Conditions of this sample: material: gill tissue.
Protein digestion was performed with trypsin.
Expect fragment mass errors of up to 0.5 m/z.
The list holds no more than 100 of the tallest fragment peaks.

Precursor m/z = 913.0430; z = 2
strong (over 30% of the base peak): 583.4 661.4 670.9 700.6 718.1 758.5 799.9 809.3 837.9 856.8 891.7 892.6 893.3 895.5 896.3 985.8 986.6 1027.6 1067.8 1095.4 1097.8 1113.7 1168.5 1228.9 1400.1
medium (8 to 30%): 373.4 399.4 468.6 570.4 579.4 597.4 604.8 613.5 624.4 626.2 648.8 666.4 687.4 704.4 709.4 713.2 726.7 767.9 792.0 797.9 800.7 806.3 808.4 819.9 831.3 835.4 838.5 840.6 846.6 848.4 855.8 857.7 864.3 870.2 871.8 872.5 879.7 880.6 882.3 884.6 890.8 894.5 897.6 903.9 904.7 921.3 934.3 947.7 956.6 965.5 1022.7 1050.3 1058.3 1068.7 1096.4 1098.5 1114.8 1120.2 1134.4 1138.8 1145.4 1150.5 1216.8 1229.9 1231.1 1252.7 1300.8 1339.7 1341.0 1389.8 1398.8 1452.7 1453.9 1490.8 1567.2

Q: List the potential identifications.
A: ILAEGIDKNIANSILIK (near certain)

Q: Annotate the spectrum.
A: 1113.7 y10+, 1067.8 b10+, 1228.9 y11+, 985.8 y9+, 856.8 y16++, 758.5 y7+, 1114.8 y10+ M+1, 1252.7 b12+, 1229.9 y11+ M+1, 871.8 y8+, 1398.8 y13+, 1138.8 b11+, 373.4 y3+, 1339.7 b13+, 1068.7 b10+ M+1, 840.6 b8+, 687.4 y6+, 597.4 b6+, 579.4 b6-H2O+, 399.4 a4+

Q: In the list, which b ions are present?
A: b6, b8, b10, b11, b12 and b13.